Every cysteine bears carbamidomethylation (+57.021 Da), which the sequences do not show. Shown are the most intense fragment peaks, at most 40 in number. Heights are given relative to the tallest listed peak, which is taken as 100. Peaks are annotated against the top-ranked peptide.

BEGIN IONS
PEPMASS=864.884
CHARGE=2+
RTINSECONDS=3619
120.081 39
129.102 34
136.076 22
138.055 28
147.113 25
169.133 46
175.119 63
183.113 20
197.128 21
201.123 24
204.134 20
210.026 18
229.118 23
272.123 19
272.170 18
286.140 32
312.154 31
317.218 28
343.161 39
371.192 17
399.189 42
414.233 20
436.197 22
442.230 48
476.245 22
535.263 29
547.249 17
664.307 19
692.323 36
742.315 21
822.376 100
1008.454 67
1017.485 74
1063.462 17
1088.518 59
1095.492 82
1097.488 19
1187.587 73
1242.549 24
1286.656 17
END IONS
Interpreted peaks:
* 822.38 = y(7)
* 1095.49 = y(9)
* 1008.45 = y(8)
* 175.12 = y(1)
* 120.08 = imm(F)
* 535.26 = y(4)
* 1242.55 = y(10)
* 201.12 = a(2)
* 229.12 = b(2)
* 436.20 = y(3)
* 742.32 = y(13)-NH3²⁺
* 664.31 = y(5)
Possible peptides:
1. LDSGNFSWGTEVCTR: 0.99
Calculated monoisotopic mass: 1727.7573 Da; Bond coverage: 9 of 14; Protein: 40S ribosomal protein S8 (PTTT1_LOCUS1845, A0A8J9SD94); Position in protein: 60-74; Residues whose order the peaks leave open: L1-D2, S3-N5, G9-T10, C13-T14

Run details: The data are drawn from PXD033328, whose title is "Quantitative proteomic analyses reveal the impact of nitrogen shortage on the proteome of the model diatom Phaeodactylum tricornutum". Sample: Phaeodactylum tricornutum. The sample: strain: Pt1 CCMP2561; material: cells; time: 7 days. Cleaved with trypsin. The peptide ions were fragmented by HCD; the mass spectrometer was Q Exactive HF.